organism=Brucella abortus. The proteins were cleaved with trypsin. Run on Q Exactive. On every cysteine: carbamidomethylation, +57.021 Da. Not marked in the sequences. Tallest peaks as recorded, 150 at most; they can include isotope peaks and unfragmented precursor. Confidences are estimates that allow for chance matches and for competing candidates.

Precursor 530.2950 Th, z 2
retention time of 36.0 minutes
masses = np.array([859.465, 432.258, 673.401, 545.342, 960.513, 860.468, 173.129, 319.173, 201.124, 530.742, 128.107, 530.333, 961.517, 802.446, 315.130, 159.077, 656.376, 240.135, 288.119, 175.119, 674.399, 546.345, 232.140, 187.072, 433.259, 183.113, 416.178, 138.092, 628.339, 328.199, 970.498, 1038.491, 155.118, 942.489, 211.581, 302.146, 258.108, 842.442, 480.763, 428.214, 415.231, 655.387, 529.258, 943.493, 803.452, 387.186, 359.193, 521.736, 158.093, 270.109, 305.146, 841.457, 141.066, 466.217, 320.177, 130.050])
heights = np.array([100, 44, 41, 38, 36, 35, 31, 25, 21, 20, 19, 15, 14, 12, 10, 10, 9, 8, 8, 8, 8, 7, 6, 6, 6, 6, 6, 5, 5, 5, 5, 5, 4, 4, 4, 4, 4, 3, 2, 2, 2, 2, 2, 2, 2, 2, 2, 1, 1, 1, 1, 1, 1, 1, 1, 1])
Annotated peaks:
859.47	y8
432.26	y4
673.40	y6
545.34	y5
960.51	y9
860.47	y8 isotope
173.13	a2
319.17	y3
201.12	b2
961.52	y9 isotope
802.45	y7
315.13	GEQ internal
159.08	TG internal
656.38	y6-17
240.14	b3-18
288.12	TGE internal
175.12	y1
674.40	y6 isotope
546.35	y5 isotope
232.14	y2
187.07	GE internal
433.26	y4 isotope
183.11	b2-18
416.18	TGEQ internal
328.20	y6-18^2+
302.15	y3-17
258.11	EQ internal
842.44	y8-17
480.76	y9^2+
428.21	GEQI internal
415.23	y4-17
655.39	y6-18
803.45	y7 isotope
387.19	b4
359.19	a4
158.09	y1-17
270.11	TGE-18 internal
841.46	y8-18
141.07	TG-18 internal
320.18	y3 isotope
ID: VTGEQILSGR
Assignment confidence: very strong
Modifications: none
Molecular formula: C44H78N14O16
Theoretical neutral mass: 1058.5720 Da
Mass error: +3.2 ppm
Explained intensity: 85%
Cleavages seen: 9 of 9
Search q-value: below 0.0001
Source protein: Glucokinase (glk, P0CB37)
Protein's organism: Brucella abortus